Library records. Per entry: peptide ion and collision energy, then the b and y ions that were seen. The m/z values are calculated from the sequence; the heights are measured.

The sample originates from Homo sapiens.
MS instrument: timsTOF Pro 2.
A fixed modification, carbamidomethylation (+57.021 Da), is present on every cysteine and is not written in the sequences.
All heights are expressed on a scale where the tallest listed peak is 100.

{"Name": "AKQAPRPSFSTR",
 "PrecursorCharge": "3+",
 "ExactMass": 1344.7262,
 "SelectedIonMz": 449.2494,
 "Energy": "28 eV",
 "moz": [276.167,328.198,347.680,425.730,474.257,492.275,509.775,510.267,535.791,573.804,586.315,597.299,637.852,694.352,947.506],
 "intensity": [18,26,11,9,47,20,73,17,18,100,8,4,15,69,4],
 "ann": ["y2","b3","y6²⁺","y7²⁺","y8²⁺","b9²⁺","y9²⁺","y4","b10²⁺","y10²⁺","b11²⁺","y5","y11²⁺","y6","y8"]}

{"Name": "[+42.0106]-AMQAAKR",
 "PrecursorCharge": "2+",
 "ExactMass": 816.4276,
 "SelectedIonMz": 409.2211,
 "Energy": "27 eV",
 "moz": [245.095,303.214,374.251,445.288,573.347,704.387],
 "intensity": [13,16,29,100,73,19],
 "ann": ["b2","y2","y3","y4","y5","y6"]}

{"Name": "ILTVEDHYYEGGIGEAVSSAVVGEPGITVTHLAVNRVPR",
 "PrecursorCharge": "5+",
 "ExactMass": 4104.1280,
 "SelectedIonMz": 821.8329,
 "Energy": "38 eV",
 "moz": [328.223,371.240,427.292,556.334,581.844,631.378,632.298,671.361,681.902,689.320,738.444,745.862,766.955,774.372,815.481,838.894,874.412,880.002,908.513,923.947,958.047,967.463,971.483,1007.581,1010.979,1043.100,1086.616,1130.132,1134.547,1179.666,1215.185,1263.589,1279.706,1320.611,1377.632,1547.738],
 "intensity": [75,37,41,16,57,44,16,16,88,54,34,88,74,19,50,44,34,90,97,31,84,35,31,69,15,38,38,15,82,63,18,100,18,34,15,35],
 "ann": ["b3","y3","b4","b5","y10²⁺","y11²⁺","b10²⁺","b6","y12²⁺","b12²⁺","y13²⁺","b13²⁺","y14²⁺","b14²⁺","y15²⁺","b15²⁺","b16²⁺","y16²⁺","y17²⁺","b17²⁺","y18²⁺","b18²⁺","b8","y19²⁺","b19²⁺","y20²⁺","y21²⁺","y22²⁺","b9","y23²⁺","y24²⁺","b10","y25²⁺","b11","b12","b14"]}

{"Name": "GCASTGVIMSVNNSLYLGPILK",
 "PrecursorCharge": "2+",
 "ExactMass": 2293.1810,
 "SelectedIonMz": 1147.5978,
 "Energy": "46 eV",
 "moz": [527.355,640.439,746.350,1063.491,1117.662,1231.704,1654.756],
 "intensity": [74,100,41,36,35,18,36],
 "ann": ["y5","y6","b8","b11","y10","y11","b16"]}

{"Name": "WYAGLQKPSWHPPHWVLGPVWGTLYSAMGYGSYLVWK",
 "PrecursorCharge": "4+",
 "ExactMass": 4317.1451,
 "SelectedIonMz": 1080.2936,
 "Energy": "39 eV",
 "moz": [333.192,432.261,708.408,795.440,1015.525,1042.536,1072.546,1169.108,1203.587,1361.656],
 "intensity": [26,42,100,24,15,46,70,13,12,63],
 "ann": ["y2","y3","y5","y6","y8","b17²⁺","y9","b20²⁺","y10","y12"]}

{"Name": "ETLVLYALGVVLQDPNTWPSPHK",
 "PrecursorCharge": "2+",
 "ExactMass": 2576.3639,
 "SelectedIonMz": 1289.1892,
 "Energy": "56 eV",
 "moz": [344.182,381.224,443.250,556.334,565.309,719.397,751.389,790.435,903.519,960.540,1059.609,1063.532,1158.677,1178.559,1271.761,1306.617,1419.702,1518.770],
 "intensity": [16,27,8,100,69,9,19,8,22,30,37,28,29,32,8,16,8,8],
 "ann": ["b3","y3","b4","b5","y5","b6","y6","b7","b8","b9","b10","y9","b11","y10","b12","y11","y12","y13"]}

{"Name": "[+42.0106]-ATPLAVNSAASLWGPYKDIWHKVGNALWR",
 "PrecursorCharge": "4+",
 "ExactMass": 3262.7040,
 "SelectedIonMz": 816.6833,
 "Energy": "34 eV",
 "moz": [312.155,425.239,472.277,496.277,540.807,595.345,659.362,690.388,716.384,815.452,942.007,943.547,970.518,1063.558,1080.606,1163.616,1199.134,1278.169,1335.190],
 "intensity": [69,37,30,66,42,36,24,11,23,66,87,30,26,100,21,40,12,29,26],
 "ann": ["b3","b4","y8²⁺","b5","y9²⁺","b6","y5","y11²⁺","y6","y7","y15²⁺","y8","y16²⁺","y17²⁺","y9","y19²⁺","y20²⁺","y22²⁺","y23²⁺"]}

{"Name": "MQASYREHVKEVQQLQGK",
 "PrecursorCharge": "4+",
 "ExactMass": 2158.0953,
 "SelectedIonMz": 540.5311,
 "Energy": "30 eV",
 "moz": [260.106,332.193,418.175,445.277,529.304,573.336,615.806,647.367,701.394,800.462,914.462,1057.600],
 "intensity": [78,74,15,100,30,79,51,88,59,49,14,14],
 "ann": ["b2","y3","b4","y4","y9²⁺","y5","b10²⁺","y11²⁺","y6","y7","b15²⁺","y9"]}